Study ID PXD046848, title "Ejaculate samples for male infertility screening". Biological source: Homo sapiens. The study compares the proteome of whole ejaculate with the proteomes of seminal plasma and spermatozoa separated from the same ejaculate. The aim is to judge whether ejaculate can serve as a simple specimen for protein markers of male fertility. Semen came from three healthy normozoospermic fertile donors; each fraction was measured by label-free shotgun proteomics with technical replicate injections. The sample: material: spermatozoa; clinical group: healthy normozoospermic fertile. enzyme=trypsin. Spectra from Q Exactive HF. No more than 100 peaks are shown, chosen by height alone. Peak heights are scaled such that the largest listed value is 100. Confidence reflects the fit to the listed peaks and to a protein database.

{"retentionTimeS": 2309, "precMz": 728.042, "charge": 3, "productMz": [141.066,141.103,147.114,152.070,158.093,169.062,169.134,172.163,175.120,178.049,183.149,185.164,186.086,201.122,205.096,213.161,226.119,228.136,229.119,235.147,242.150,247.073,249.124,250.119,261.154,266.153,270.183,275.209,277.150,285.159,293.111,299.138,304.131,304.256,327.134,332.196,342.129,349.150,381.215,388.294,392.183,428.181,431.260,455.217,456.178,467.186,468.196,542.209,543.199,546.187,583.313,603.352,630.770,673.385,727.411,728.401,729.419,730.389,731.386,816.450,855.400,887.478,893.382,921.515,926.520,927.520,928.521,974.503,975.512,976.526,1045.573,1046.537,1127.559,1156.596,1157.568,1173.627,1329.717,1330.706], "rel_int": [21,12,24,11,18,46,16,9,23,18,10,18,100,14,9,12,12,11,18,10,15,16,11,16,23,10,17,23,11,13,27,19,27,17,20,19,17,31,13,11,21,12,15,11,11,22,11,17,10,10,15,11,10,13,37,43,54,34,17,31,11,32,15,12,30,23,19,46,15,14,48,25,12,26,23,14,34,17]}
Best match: ANYYEVLGVQASASPEDIKK 99%
Modifications: none
Chemical formula: C97H152N24O33
Explained intensity: 38%
Bond coverage: 11 of 19
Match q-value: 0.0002
Observed mass: 2181.104 Da
Order not shown by the fragments: A1-N2, Y4-L7, G8-V9, S14-D17
Identified fragments: 147.114 = y1 | 275.209 = y2 | 388.294 = y3 | 816.450 = y7 | 887.478 = y8 | 974.503 = y9 | 1045.573 = y10 | 1173.627 = y11 | 1329.717 = y13 | 186.086 = b2 | 349.150 = b3 | 1156.596 = y11-NH3 | 169.062 = b2-NH3 | 158.093 = a2 | 270.183 = int. VLG | 285.159 = int. GVQ | 342.129 = int. PED | 392.183 = int. YEV | 455.217 = int. PEDI | 456.178 = int. YYE | 583.313 = int. PEDIK | 975.512 = y9 isotope